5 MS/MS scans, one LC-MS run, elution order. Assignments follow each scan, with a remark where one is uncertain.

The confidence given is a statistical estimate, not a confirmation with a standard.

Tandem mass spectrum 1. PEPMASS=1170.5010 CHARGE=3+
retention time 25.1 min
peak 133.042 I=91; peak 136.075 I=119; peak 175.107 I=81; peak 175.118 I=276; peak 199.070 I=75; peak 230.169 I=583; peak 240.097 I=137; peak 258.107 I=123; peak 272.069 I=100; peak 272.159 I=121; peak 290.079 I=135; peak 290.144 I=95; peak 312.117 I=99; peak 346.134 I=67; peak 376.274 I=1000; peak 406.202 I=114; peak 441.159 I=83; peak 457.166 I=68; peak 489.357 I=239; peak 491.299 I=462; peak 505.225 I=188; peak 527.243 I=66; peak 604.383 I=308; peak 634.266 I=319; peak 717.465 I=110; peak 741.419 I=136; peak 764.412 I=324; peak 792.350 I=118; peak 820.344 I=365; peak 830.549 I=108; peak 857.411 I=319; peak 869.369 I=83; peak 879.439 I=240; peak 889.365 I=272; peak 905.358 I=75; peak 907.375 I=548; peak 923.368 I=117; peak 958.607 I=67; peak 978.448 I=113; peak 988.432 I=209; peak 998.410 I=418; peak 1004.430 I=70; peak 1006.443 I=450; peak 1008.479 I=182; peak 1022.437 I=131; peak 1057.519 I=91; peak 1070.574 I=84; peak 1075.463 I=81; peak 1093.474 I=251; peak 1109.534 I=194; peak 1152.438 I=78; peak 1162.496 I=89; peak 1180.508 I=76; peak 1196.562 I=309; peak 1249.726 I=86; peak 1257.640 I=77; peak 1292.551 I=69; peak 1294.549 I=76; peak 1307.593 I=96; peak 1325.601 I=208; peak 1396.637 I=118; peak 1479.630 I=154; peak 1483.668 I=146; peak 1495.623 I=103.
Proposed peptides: no peptide assigned

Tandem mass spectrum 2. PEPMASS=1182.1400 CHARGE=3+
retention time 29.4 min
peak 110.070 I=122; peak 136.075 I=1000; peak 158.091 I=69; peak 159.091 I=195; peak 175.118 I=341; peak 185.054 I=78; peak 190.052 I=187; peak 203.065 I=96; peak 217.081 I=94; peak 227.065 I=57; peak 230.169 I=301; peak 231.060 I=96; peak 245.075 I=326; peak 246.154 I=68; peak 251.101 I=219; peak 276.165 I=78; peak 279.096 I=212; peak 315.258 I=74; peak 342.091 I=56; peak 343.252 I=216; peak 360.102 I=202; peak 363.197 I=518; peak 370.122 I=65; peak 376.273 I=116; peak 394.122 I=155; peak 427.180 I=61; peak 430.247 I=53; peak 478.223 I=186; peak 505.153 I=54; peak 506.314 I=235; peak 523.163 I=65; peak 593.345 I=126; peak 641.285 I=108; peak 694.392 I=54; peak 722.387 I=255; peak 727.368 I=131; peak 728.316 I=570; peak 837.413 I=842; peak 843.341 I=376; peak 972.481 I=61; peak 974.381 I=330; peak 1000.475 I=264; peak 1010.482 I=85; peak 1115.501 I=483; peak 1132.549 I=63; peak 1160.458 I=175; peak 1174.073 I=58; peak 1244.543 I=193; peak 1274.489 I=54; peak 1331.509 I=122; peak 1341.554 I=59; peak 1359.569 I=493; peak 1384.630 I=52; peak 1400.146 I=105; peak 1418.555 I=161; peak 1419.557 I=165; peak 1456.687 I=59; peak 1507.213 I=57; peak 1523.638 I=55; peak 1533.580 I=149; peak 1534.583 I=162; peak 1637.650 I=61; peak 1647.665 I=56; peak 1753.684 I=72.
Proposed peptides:
  (tmt)-LYSEDYDEDYDDELDSGNW(ox)MDSYDSTR at M+1 - 80%
  (tmt)-LYSEDYDEDYDDELDSGNWM(ox)DSYDSTR at M+1 - 5%
Labelled peaks (best match):
ion	m/z
y1	175.118
y2	276.165
y3	363.197
y4	478.223
y5	641.285
y6	728.316
y7	843.341
y8	974.381
b1	343.252
b2	506.314
b3	593.345
b4	722.387
b5	837.413
b6	1000.475
b7	1115.501
b8	1244.543
b9	1359.569
b11	1637.650
y1-NH3	158.091
b9-H2O	1341.554
a1	315.258
a4	694.392
a6	972.481
int DS-H2O	185.054
int DS	203.065
int SE	217.081
int ED-H2O	227.065
int DD	231.060
int ED	245.075
int YS	251.101
int DY	279.096
int DED-H2O	342.091
int DED	360.102
int DYD	394.122
int EDYD	523.163
Imm-Y	136.075
Imm-W	159.091
whole tag	230.169

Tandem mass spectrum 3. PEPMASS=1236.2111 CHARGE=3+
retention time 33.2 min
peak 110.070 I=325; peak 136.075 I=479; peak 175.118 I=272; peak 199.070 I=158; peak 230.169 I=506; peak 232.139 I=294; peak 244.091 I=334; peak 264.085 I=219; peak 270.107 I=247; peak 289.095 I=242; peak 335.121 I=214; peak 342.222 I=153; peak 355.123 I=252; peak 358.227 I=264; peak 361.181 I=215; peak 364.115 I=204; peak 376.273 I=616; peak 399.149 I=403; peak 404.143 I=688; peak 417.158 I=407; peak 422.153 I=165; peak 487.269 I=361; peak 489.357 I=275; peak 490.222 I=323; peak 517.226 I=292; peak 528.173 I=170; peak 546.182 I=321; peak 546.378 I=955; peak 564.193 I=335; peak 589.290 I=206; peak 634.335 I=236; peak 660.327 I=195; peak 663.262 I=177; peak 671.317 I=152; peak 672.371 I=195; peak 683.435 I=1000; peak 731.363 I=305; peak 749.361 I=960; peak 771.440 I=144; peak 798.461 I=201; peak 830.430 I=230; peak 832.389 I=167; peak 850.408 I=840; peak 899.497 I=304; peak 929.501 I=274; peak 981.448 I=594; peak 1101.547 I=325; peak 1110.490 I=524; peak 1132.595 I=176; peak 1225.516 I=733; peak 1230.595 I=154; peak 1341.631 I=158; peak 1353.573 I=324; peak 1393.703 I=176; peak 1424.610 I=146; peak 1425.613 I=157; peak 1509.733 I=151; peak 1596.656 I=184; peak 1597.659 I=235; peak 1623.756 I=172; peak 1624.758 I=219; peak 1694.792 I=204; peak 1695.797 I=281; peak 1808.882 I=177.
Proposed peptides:
  (tmt)-QEFDTMEDQAGDYTMLQDQEGDMDHGLK(tmt) at M+1 - 99%
Mods: a TMT 6/10/11-plex tag on the N-terminus and a TMT 6/10/11-plex tag on K28; Molecular formula: C149[13C]8H239N37[15N]2O58S3; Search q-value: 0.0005
Labelled peaks:
ion	m/z
y1	376.273
y2	489.357
y3	546.378
y4	683.435
y4++	342.222
y5	798.461
y6	929.501
y8	1101.547
y9	1230.595
b1	358.227
b2	487.269
b3	634.335
b4	749.361
b5	850.408
b6	981.448
b7	1110.490
b8	1225.516
b9	1353.573
b10	1424.610
b12	1596.656
y10-NH3	1341.631
y10-NH3++	671.317
int DQ	244.091
Imm-H	110.070
Imm-Y	136.075
whole tag	230.169
b10 13C	1425.613
b12 13C	1597.659

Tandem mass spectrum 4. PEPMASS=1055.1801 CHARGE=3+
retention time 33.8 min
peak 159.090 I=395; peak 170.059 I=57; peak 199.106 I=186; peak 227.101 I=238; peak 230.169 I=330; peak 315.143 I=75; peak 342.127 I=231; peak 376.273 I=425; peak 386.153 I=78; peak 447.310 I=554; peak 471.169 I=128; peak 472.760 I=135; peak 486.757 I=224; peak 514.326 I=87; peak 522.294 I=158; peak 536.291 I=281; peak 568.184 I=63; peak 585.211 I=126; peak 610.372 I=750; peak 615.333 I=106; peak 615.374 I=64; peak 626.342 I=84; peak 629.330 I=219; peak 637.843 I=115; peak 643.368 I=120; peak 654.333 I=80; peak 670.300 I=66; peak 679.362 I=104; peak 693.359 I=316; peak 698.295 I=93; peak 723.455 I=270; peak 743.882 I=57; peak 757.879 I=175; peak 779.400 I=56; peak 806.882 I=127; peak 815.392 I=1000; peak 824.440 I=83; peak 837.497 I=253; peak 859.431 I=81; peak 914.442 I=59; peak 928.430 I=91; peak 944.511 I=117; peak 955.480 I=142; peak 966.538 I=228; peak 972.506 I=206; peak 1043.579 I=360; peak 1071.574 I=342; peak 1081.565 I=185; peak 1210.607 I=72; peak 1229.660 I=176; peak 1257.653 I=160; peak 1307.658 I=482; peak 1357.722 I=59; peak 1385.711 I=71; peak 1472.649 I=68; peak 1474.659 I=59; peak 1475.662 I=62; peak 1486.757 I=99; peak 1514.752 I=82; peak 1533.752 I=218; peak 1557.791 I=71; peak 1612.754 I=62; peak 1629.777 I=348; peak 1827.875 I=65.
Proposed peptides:
  (tmt)-QREPTMVWQEDPEPEDENLYAK(tmt) at M+1 - 99%
Mods: a TMT 6/10/11-plex tag on the N-terminus and a TMT 6/10/11-plex tag on K22; Molecular formula: C133[13C]8H214N32[15N]2O46S; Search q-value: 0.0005
Labelled peaks:
ion	m/z
y1	376.273
y2	447.310
y3	610.372
y4	723.455
y5	837.497
y6	966.538
y7	1081.565
y8	1210.607
y9	1307.658
y9++	654.333
y11	1533.752
b2	514.326
b3	643.368
b6	972.506
b6++	486.757
b7	1071.574
b7++	536.291
b8	1257.653
b8++	629.330
b9	1385.711
b9++	693.359
b10	1514.752
b10++	757.879
b11	1629.777
b11++	815.392
b3-NH3	626.342
b5-NH3	824.440
b6-NH3	955.480
b11-NH3	1612.754
b11-NH3++	806.882
a3	615.374
a6	944.511
a7	1043.579
a8	1229.660
a9	1357.722
a10	1486.757
int PT	199.106
int EP	227.101
int WQ	315.143
int EDP	342.127
int EDPE	471.169
int PEDEN	585.211
int PEDENL	698.295
Imm-W	159.090
whole tag	230.169

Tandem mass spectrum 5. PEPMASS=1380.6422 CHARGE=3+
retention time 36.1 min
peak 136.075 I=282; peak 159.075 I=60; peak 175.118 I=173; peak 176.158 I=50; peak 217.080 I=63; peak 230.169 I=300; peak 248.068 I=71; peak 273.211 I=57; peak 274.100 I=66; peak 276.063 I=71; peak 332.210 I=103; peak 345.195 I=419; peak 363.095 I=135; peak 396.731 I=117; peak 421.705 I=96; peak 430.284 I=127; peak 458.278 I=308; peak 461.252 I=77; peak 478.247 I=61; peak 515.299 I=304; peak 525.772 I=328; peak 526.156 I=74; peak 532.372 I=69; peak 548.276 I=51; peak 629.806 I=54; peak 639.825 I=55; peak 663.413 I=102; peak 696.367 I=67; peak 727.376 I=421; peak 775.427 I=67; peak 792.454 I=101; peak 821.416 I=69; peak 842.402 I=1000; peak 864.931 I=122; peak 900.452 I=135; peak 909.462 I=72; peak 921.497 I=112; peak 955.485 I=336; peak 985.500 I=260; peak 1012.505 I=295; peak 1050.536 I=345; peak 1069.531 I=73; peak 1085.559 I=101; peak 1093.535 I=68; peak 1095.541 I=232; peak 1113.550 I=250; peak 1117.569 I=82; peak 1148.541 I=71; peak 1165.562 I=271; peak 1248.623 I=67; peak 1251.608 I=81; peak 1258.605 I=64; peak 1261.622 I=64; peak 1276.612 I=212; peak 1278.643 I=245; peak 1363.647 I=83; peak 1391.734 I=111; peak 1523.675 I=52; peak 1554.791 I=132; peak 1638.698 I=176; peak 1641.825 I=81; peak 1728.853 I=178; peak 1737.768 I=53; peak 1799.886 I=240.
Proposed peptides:
  (tmt)-DLGPDDLGTYSC(cam)DVTDTDGIASSYLIDEEEMK(tmt)R at M+1 - 99%
Mods: a TMT 6/10/11-plex tag on the N-terminus, carbamidomethylation on C12 and a TMT 6/10/11-plex tag on K32; Molecular formula: C169[13C]8H278N40[15N]2O67S2; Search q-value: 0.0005
Labelled peaks:
ion	m/z
y1	175.118
y2	532.372
y3	663.413
y3++	332.210
y4	792.454
y4++	396.731
y5	921.497
y5++	461.252
y6	1050.536
y6++	525.772
y7	1165.562
y8	1278.643
y8++	639.825
y9	1391.734
y9++	696.367
y10	1554.791
y11	1641.825
y11++	821.416
y12	1728.853
y12++	864.931
y13	1799.886
y13++	900.452
y15++	985.500
y17++	1093.535
b1	345.195
b2	458.278
b3	515.299
b5	727.376
b6	842.402
b7	955.485
b8	1012.505
b9	1113.550
b10	1276.612
b11	1363.647
b12	1523.675
b13	1638.698
b14	1737.768
y4-NH3	775.427
y7-NH3	1148.541
y8-NH3	1261.622
b9-H2O	1095.541
b10-H2O	1258.605
a2	430.284
a9	1085.559
a10	1248.623
int GT	159.075
int TD	217.080
int SC(cam)	248.068
int TDG	274.100
int C(cam)D	276.063
int SC(cam)D	363.095
int YSC(cam)D	526.156
Imm-Y	136.075
whole tag	230.169

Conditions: The protein sample was treated with trypsin for digestion. For these spectra the fragmentation method was HCD.